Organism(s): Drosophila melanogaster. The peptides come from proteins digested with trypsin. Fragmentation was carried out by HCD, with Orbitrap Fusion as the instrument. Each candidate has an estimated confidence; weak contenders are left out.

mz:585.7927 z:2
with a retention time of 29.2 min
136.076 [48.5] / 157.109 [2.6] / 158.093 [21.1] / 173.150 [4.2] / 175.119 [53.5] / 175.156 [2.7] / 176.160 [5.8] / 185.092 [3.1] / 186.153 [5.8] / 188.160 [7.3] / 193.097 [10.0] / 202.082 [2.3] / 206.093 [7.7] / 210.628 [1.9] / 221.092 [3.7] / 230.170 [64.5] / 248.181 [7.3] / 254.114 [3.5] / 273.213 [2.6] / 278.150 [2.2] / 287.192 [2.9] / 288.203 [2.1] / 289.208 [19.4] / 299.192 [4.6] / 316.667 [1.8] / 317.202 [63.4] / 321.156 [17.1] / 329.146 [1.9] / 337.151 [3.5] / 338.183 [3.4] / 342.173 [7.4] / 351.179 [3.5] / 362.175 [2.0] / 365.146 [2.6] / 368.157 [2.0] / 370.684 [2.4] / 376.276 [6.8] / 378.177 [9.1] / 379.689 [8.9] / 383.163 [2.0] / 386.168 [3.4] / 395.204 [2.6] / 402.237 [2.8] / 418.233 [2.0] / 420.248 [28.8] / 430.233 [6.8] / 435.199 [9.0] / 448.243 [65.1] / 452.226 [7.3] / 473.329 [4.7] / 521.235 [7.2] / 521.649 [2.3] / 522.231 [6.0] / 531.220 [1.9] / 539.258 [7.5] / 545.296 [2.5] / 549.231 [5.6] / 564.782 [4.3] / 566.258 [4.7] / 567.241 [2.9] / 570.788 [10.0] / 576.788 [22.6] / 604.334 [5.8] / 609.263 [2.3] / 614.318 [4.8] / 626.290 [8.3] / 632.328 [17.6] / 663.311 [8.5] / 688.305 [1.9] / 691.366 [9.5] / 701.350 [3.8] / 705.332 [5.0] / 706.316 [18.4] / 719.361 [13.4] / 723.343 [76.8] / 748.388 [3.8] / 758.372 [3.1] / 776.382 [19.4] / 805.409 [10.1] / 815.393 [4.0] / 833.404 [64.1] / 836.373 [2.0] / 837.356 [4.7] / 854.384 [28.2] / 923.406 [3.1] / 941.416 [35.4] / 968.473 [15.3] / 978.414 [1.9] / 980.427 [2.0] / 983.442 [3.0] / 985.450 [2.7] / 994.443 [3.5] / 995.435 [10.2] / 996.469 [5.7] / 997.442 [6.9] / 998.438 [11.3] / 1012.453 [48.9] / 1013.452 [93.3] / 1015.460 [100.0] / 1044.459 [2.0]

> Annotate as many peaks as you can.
{"136.076": "Imm-Y", "157.109": "y1-H2O+", "158.093": "y1-NH3+", "175.119": "y1+", "185.092": "PS internal", "193.097": "GY-CO internal", "202.082": "SGG internal", "221.092": "GY internal", "230.170": "intact tag", "289.208": "a1+", "317.202": "b1+", "321.156": "y2-NH3+", "329.146": "PSSG internal", "338.183": "y2+", "362.175": "y7++", "365.146": "SGGY internal", "378.177": "y3-NH3+", "386.168": "PSSGG internal", "395.204": "y3+", "420.248": "a2+", "430.233": "b2-H2O+", "435.199": "y4-NH3+", "448.243": "b2+", "452.226": "y4+", "522.231": "y5-NH3+", "539.258": "y5+", "545.296": "b3+", "549.231": "PSSGGY internal", "576.788": "precursor-H2O++", "604.334": "a4+", "609.263": "y6-NH3+", "614.318": "b4-H2O+", "626.290": "y6+", "632.328": "b4+", "691.366": "a5+", "701.350": "b5-H2O+", "705.332": "y7-H2O+", "706.316": "y7-NH3+", "719.361": "b5+", "723.343": "y7+", "748.388": "a6+", "758.372": "b6-H2O+", "776.382": "b6+", "805.409": "a7+", "815.393": "b7-H2O+", "833.404": "b7+", "836.373": "y8-H2O+", "837.356": "y8-NH3+", "854.384": "y8+", "968.473": "a8+", "996.469": "b8+"}

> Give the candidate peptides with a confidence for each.
[TMT6plex]-SMPSSGGYR (very high)

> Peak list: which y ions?
y1, y2, y3, y4, y5, y6, y7 and y8.

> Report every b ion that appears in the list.
b1, b2, b3, b4, b5, b6, b7 and b8.

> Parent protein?
RNA helicase (mahe, Q9W3M7), residues 627 to 635.